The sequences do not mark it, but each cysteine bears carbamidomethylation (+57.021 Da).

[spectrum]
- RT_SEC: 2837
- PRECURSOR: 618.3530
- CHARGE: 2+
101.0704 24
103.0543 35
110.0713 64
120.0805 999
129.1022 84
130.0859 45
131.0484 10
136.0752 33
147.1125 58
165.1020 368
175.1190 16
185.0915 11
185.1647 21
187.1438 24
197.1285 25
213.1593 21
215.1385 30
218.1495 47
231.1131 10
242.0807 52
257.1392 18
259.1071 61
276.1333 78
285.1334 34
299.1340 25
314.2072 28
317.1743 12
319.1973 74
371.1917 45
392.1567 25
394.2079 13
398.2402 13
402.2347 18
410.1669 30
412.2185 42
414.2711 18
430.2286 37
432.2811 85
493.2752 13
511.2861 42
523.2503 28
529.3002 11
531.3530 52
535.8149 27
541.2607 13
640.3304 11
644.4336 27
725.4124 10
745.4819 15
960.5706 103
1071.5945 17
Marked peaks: 147.1125 = y1 +K, 218.1495 = y2 +A, 319.1973 = y3 +T, 432.2811 = y4 +L, 531.3530 = y5 +V, 644.4336 = y6 +L, 745.4819 = y7 +T, 960.5706 = y10 +GGT, 276.1333 = b2 +FQ, 129.1022 = y1-H2O, 130.0859 = y1-NH3, 414.2711 = y4-H2O, 314.2072 = y6-NH3^2+, 535.8149 = y11-H2O^2+, 259.1071 = b2-NH3, 185.1647 = internal LV-CO, 187.1438 = internal TL-CO, 197.1285 = internal TL-H2O, 213.1593 = internal LV, 215.1385 = internal TL, 101.0704 = imm(Q), 120.0805 = imm(F)
Best hit: FQGGTTLVLTAK, very high
Chemical formula: C56H94N14O17
Mass error: -0.6 ppm
Intensity explained: 65%
Backbone bonds with an ion: 8 of 11
Protein match: ABC transporter substrate-binding protein PnrA-like domain-containing protein (HMPREF9195_00118, A0AA87THL6)
Order taken from the database: F1-Q2, G3-T5

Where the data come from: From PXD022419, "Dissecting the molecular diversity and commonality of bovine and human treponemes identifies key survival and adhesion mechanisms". Digestion: trypsin. Instrument of acquisition: Q Exactive.